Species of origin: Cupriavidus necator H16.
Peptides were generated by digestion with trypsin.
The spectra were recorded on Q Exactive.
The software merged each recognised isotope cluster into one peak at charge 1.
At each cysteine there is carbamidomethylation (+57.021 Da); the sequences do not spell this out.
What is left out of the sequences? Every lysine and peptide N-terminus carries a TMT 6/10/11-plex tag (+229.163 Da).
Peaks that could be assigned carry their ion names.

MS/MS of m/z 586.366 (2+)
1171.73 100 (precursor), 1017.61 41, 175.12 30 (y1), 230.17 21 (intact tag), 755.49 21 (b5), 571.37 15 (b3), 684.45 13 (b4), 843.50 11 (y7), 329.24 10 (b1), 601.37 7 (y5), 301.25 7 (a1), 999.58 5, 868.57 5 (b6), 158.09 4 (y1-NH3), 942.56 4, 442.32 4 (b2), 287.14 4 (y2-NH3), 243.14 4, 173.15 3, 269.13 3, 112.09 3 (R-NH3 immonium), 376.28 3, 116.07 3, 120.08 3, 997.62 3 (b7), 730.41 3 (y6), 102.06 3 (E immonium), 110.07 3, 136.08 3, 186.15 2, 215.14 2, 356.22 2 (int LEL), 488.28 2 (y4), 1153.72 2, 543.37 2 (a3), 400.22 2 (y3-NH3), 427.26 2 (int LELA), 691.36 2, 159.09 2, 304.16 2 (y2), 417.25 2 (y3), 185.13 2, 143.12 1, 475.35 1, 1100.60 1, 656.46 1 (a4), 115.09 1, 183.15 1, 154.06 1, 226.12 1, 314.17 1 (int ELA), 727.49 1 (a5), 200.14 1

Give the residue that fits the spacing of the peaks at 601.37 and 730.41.
The spacing of 129.04 matches glutamate (E), whose residue mass is 129.04.

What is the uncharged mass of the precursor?
From (m/z − 1.00728) × 2 we get 1170.717 Da.

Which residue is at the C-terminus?
Arginine, i.e. R.

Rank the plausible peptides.
1. VLELALER (0.99)

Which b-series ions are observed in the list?
b1, b2, b3, b4, b5, b6 and b7.

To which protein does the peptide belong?
Lon protease (lon, Q0KBK2), residues 769 to 776.

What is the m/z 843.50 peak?
Ion: y7. m/z: 843.50. Corresponds to the last 7 residues (LELALER), charge 1+.

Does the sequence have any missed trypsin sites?
None present.